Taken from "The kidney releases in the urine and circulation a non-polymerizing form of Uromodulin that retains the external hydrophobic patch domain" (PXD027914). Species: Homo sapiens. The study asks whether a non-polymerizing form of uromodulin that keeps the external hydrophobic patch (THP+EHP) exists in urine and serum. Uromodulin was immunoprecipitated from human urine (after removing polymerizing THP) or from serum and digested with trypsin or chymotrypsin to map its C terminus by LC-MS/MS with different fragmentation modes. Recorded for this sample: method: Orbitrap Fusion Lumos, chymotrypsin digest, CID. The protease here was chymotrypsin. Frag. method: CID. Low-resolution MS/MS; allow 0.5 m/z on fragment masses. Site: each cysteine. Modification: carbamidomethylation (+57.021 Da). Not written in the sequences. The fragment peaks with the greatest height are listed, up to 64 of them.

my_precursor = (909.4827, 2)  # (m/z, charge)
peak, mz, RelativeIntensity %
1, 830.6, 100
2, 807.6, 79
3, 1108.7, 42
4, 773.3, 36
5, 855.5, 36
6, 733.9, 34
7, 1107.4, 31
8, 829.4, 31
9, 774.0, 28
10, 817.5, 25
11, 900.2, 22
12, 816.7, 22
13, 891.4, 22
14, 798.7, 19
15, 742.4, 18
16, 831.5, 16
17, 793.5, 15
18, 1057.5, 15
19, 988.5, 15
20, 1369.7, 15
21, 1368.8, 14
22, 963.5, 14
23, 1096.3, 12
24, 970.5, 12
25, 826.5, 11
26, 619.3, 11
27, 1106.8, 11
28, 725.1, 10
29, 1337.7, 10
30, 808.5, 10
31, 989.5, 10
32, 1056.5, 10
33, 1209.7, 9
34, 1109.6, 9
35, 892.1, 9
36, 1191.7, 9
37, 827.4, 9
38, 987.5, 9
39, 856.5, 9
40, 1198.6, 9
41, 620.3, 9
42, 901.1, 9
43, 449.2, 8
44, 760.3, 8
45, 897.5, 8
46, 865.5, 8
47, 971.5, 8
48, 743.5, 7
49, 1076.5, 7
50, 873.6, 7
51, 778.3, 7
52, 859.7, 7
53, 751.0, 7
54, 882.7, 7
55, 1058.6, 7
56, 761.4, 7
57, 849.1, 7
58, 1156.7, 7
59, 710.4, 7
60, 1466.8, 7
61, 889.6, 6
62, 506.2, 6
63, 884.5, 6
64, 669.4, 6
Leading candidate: SKLREQLGPVTQEFW (confident)
Modified residues: none
Formula: C83H128N22O24
Precursor mass error: +2.0 ppm
Intensity explained: 32%
Backbone bonds with an ion: 7 of 14
Taxon: Homo sapiens
Measured neutral mass: 1816.951 Da
Residues the ladder does not order: S1-Q6, G8-V10
Ion assignments:
807.6,b14(2+)
1108.7,b10
855.5,b7
733.9,b13(2+)
742.4,b6
963.5,y8
1337.7,b12
1209.7,b11
1109.6,b10 M+1
1191.7,b11-H2O
856.5,b7 M+1
743.5,b6 M+1
1076.5,y9
710.4,y5
1466.8,b13
889.6,y7-NH3
884.5,a8
669.4,b12(2+)